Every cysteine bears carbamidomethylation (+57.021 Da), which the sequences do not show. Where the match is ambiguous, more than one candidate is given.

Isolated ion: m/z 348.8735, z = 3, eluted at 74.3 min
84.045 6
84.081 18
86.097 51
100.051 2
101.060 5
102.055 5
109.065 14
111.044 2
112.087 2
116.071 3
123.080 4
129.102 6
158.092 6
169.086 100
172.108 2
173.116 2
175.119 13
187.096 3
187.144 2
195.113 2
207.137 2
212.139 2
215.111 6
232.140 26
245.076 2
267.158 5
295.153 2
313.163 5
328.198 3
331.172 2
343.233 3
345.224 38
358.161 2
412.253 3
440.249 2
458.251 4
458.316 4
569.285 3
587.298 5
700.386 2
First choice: KTLDELLGR (confident, 99%)
Modified residues: none
Elemental formula: C45H81N13O15
Theoretical neutral mass: 1043.5975 Da
Error: +1.1 ppm
Neutral mass: 1043.599 Da
Peaks accounted for: E-18 immonium = 84.045; K-17 immonium = 84.081; L/I immonium = 86.097; E immonium = 102.055; R-17 immonium = 112.087; y1-17 = 158.092; y3^2 = 173.116; y1 = 175.119; b2-18 = 212.139; y2-17 = 215.111; y2 = 232.140; internal DE = 245.076; y3-17 = 328.198; b3 = 343.233; y3 = 345.224; internal LDE = 358.161; b4-18 = 440.249; b5 = 587.298; b6 = 700.386

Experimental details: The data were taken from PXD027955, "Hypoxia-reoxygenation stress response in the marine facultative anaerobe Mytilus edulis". The analysed material came from Mytilus edulis. Experimental condition: material: digestive gland mitochondria; extract: phosphoprotein enrichment; treatment: hypoxia-reoxygenation (10 min anoxia, 15 min reoxygenation). Cleaved with trypsin. The spectra were recorded on Q Exactive.